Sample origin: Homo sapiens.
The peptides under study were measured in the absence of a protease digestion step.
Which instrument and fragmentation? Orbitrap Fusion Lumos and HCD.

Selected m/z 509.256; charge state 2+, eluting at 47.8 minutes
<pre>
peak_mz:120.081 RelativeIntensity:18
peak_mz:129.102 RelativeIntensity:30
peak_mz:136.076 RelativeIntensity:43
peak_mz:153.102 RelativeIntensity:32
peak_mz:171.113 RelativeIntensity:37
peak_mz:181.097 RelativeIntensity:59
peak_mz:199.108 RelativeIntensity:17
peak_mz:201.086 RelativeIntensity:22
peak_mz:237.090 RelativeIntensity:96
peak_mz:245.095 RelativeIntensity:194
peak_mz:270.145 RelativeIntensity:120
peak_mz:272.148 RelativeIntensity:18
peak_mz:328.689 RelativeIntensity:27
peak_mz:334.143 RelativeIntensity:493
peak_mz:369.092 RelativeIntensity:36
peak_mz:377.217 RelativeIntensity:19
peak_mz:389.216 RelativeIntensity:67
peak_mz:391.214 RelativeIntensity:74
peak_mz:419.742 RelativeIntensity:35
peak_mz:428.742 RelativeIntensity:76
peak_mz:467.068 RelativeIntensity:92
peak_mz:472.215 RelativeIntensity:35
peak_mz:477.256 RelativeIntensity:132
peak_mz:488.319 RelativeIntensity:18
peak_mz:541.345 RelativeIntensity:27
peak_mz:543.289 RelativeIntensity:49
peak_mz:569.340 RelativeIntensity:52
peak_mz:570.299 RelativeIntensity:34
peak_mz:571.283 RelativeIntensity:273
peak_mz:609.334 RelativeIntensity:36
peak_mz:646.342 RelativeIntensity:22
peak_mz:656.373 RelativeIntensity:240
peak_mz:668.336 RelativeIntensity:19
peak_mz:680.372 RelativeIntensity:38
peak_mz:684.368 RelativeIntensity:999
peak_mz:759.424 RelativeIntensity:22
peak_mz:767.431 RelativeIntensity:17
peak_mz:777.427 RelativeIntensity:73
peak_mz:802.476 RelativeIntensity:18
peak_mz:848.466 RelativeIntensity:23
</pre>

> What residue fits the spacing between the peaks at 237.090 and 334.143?
That is a gap of 97.053, so it matches proline (P) (residue mass 97.053).

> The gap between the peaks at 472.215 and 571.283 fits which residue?
They sit 99.068 apart, and that matches valine (V) (residue mass 99.068).

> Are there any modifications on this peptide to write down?
Yes; oxidation on M8.

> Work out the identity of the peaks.
| m/z | ion |
|---|---|
| 237.090 | y2 |
| 334.143 | y3 |
| 472.215 | b4 |
| 571.283 | b5 |
| 684.368 | b6 |
| 391.214 | b7++ |
| 270.145 | y3-CH4SO |
| 543.289 | a5 |
| 656.373 | a6 |
| 477.256 | prec-CH4SO++ |
| 245.095 | internal PM[Oxidation] |

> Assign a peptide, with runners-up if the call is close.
{"DAREVIPM[Oxidation]A": "99%"}

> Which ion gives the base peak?
Peak m/z 684.368 -> b6: the first 6 residues (DAREVI), charge 1+.

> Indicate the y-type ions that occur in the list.
y2 and y3.

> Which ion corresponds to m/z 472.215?
The annotation at m/z 472.215 is b4, which stands for the first 4 residues (DARE), charge 1+.

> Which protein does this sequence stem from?
Bcl-2-like protein 1 (BCL2L1, Q07817), residues 76 to 84.